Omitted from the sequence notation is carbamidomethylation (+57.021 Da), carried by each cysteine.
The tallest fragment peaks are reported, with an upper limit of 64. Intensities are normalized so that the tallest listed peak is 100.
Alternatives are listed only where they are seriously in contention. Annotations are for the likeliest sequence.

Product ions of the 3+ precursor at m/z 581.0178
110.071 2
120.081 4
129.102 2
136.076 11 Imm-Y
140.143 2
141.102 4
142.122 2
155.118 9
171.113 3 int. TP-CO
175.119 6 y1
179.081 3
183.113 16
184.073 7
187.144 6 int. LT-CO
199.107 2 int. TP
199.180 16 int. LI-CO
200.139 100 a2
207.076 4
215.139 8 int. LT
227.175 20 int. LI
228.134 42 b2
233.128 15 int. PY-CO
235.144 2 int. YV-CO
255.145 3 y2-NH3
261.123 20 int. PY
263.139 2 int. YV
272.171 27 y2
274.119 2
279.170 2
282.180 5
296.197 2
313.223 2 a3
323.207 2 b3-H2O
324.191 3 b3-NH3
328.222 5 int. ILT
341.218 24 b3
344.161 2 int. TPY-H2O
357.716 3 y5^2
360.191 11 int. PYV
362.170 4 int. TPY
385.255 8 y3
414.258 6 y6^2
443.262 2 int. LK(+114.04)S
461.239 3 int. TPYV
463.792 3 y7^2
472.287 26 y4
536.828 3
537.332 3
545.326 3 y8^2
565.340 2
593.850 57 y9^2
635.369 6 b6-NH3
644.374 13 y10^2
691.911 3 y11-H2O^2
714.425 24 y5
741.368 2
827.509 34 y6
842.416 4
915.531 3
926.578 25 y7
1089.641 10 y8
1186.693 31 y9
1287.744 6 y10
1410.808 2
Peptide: NLILTPYVLK(+114.04)SLPR
Probability correct: 0.99
Not ruled out: none
Calculated mass: 1740.0298 Da
Error: +1.0 ppm
Intensity explained: 88%
Organism: Phaffia rhodozyma
Neutral mass: 1740.032 Da
Order not fixed by the main ion series: N1-L2

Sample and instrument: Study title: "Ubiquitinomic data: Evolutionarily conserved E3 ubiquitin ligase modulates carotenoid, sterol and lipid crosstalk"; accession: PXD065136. The biological material was derived from Phaffia rhodozyma. Recorded for this sample: strain: CBS 6938; material: cells; time: 12 h culture; extract: K-ε-GG ubiquitin remnant peptide enrichment. Enzyme: trypsin. Setup: Q Exactive HF-X, HCD.